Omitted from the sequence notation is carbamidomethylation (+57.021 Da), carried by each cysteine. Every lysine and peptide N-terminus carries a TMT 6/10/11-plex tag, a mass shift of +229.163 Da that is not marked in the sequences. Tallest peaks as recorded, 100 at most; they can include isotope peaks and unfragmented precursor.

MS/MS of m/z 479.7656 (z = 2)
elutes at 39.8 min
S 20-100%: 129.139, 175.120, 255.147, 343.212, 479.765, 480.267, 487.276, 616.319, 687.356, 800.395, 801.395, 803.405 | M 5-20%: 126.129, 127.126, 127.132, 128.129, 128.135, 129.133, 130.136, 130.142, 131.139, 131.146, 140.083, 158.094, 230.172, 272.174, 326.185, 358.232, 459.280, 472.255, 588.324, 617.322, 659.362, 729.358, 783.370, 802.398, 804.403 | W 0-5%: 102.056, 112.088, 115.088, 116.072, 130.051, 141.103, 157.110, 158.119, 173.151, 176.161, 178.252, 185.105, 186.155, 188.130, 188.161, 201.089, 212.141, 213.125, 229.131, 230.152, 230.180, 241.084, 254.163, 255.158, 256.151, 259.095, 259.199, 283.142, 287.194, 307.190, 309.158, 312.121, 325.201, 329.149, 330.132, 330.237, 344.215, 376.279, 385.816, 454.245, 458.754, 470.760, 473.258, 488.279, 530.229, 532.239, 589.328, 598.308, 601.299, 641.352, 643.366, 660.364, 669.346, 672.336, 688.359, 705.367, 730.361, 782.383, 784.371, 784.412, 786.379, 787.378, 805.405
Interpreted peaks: 175.12 is y1 +R, 272.17 is y2 +P, 343.21 is y3 +A, 472.26 is y4 +E, 601.30 is y5 +E, 672.34 is y6 +A, 287.19 is b1 +G, 358.23 is b2 +A, 487.28 is b3 +E, 616.32 is b4 +E, 687.36 is b5 +A, 784.41 is b6 +P, 157.11 is y1-H2O, 158.09 is y1-NH3, 254.16 is y2-H2O, 255.15 is y2-NH3, 325.20 is y3-H2O, 326.19 is y3-NH3, 454.25 is y4-H2O, 598.31 is b4-H2O, 669.35 is b5-H2O, 259.20 is a1, 330.24 is a2, 459.28 is a3, 588.32 is a4, 659.36 is a5, 470.76 is prec-H2O^2, 479.77 is prec^2, 201.09 is internal-AE, 241.08 is internal-EE-H2O, 259.10 is internal-EE, 312.12 is internal-AEE-H2O, 330.13 is internal-AEE, 102.06 is immonium E, 112.09 is immonium R-NH3, 230.17 is cleaved tag, 126.13 is reporter, 127.13 is reporter, 127.13 is reporter, 128.13 is reporter, 128.14 is reporter, 129.13 is reporter, 129.14 is reporter, 130.14 is reporter, 130.14 is reporter, 131.14 is reporter, 131.15 is reporter, 256.15 is y2-NH3+i, 344.22 is y3+i, 473.26 is y4+i, 480.27 is prec^2+i, 488.28 is b3+i, 589.33 is a4+i, 617.32 is b4+i, 660.36 is a5+i, 688.36 is b5+i
Candidate peptides: {"GAEEAPR": "near certain, 99%"}
Elemental formula: C37[13C]4H68N11[15N]O14; Calculated monoisotopic mass: 957.5082 Da; Matched intensity: 77%; Bonds covered: 6 of 6; From protein: DNA polymerase III subunit delta (Dhaf_4316, B8FUQ1); Position in protein: 267-273; Organism: Desulfitobacterium hafniense; Order not fixed by the main ion series: none

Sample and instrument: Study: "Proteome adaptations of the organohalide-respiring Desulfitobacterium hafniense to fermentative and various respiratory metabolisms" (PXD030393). The sample was taken from Desulfitobacterium hafniense DCB-2. Experimental condition: strain: DCB-2; material: cells; extract: OFF-Gel peptide fraction; fraction: 02. Enzyme used for proteolysis: trypsin. Acquisition details: instrument Orbitrap Fusion Lumos, fragmentation HCD.